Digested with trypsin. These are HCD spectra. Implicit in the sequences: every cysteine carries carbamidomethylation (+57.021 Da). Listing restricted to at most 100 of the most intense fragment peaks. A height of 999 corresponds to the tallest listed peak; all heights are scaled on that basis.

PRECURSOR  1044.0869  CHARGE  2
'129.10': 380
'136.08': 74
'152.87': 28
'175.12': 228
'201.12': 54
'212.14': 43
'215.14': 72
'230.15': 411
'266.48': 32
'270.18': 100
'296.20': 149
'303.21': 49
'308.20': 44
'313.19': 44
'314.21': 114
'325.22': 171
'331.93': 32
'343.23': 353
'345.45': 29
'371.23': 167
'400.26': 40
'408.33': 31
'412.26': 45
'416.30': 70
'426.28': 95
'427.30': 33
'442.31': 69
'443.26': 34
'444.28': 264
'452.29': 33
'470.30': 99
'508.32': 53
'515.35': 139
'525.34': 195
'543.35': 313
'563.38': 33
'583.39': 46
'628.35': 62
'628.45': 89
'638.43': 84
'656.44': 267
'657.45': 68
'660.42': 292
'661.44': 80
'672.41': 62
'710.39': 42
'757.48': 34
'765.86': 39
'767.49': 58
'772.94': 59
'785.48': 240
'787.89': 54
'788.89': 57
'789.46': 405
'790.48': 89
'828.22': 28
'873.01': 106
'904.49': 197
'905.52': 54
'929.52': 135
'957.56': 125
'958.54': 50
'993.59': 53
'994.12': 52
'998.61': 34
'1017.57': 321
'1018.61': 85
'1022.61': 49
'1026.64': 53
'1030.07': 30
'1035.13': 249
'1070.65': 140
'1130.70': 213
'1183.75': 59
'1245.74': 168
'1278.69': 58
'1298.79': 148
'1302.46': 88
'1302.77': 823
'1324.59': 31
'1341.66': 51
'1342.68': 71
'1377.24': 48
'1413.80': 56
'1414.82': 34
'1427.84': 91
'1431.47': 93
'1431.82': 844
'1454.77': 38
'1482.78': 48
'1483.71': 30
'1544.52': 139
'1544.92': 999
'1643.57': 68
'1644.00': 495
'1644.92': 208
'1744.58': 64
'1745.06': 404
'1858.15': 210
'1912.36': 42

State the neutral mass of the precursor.
The m/z less the proton mass (1.00728), all multiplied by 2, is 2086.159 Da.

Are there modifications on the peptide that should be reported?
Nope.

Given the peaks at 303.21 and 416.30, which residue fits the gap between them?
The step is 113.09; leucine or isoleucine (L/I) has residue mass 113.08 and matches it.

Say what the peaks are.
b2 (230.15), y6 (789.46), b3 (343.23), y8 (1017.57), b5 (543.35), y5 (660.42), b6 (656.44), b4 (444.28), b7 (785.48), y1 (175.12), y7 (904.49), b5-H2O (525.34), b3-H2O (325.22), internal LTV-H2O (296.20), a5 (515.35), y16++ (929.52), internal LTV (314.21), b4-H2O (426.28), y3 (416.30), y2 (303.21), b2-H2O (212.14), a7 (757.48)

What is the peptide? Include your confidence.
TKLTVLEGDILDEPFLKR - 99%

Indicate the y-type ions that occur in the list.
y1, y2, y3, y5, y6, y7, y8 and y16.

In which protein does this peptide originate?
3 beta-hydroxysteroid dehydrogenase/Delta 5-->4-isomerase type 1 (HSD3B1, P14060), residues 54 to 71 (other genes whose proteins hold it: 1).